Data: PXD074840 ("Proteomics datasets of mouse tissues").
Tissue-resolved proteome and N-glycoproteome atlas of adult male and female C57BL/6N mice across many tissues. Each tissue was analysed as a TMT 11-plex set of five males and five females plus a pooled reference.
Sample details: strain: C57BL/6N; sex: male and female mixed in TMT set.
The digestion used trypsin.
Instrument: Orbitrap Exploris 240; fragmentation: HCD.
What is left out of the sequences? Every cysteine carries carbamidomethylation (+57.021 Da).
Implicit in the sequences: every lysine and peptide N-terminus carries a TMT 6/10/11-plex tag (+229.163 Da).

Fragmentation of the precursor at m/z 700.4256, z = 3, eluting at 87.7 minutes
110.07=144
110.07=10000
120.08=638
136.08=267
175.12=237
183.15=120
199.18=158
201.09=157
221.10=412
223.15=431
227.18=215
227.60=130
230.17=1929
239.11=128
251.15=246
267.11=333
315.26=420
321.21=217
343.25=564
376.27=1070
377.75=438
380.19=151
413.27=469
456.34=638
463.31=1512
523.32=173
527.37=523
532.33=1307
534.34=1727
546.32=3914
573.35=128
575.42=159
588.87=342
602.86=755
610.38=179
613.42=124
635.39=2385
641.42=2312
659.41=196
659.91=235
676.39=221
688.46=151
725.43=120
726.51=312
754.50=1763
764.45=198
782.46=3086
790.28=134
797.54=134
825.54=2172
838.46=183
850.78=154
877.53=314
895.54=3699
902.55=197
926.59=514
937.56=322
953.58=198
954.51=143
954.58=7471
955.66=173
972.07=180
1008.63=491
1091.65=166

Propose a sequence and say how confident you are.
LIANLAEHILFTASK
ID confidence: almost certain

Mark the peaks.
110.07  imm. H
954.58  b7
546.32  b8++
895.54  y6
782.46  y5
635.39  y4
641.42  b4
825.54  b6
230.17  intact tag
754.50  b5
534.34  y3
463.31  y2
376.27  y1
602.86  b9++
120.08  imm. F
456.34  b2
343.25  b1
527.37  b3
926.59  a7
1008.63  y7
223.15  y2-H2O++
315.26  a1
267.11  int(EH)
937.56  b7-NH3
877.53  y6-H2O
726.51  a5
251.15  int(HI)
659.91  b10++ isotope
227.18  int(IL)
764.45  y5-H2O
659.41  b10++
1091.65  b8
199.18  int(IL-CO)
201.09  int(AE)
380.19  int(EHI)
797.54  a6
573.35  y8++
239.11  int(EH-CO)
613.42  a4

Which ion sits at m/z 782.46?
m/z 782.46, ion y5, the last 5 residues (FTASK), charge 1+.

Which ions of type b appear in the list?
b1, b2, b3, b4, b5, b6, b7, b8, b9 and b10.

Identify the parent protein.
Glycerol-3-phosphate acyltransferase 1, mitochondrial (Gpam, Q61586), residues 464 to 478.